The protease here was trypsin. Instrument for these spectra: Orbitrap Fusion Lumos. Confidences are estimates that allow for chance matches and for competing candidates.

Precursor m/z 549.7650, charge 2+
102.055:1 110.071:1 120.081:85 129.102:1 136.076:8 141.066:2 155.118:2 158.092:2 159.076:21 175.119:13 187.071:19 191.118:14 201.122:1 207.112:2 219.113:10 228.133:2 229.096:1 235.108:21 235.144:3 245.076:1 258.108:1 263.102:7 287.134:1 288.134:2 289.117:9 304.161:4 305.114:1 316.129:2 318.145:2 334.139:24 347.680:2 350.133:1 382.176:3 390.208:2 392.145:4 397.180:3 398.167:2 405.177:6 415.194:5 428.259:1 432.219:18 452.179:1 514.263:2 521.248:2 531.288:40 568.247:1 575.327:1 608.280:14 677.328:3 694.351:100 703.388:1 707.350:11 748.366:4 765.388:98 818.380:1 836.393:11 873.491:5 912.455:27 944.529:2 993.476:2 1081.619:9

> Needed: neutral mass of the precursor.
1097.515 Da [(m/z − 1.00728) × 2].

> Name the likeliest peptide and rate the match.
1. DAFAYVQER 0.99

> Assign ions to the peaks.
* 102.055 = imm E
* 120.081 = imm F
* 136.076 = imm Y
* 158.092 = y1-NH3
* 159.076 = a2
* 175.119 = y1
* 187.071 = b2
* 191.118 = internal AF-CO
* 207.112 = internal AY-CO
* 219.113 = internal AF
* 228.133 = internal VQ
* 235.108 = internal AY
* 258.108 = internal QE
* 287.134 = y2-NH3
* 304.161 = y2
* 316.129 = b3-H2O
* 334.139 = b3
* 347.680 = y5++
* 382.176 = internal FAY
* 405.177 = b4
* 415.194 = y3-NH3
* 432.219 = y3
* 514.263 = y4-NH3
* 531.288 = y4
* 677.328 = y5-NH3
* 694.351 = y5
* 748.366 = y6-NH3
* 765.388 = y6
* 912.455 = y7

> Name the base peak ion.
The annotation at m/z 694.351 is y5, which stands for the last 5 residues (YVQER), charge 1+.

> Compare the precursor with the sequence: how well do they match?
The computed m/z is 549.7644; the error is therefore +1.2 ppm.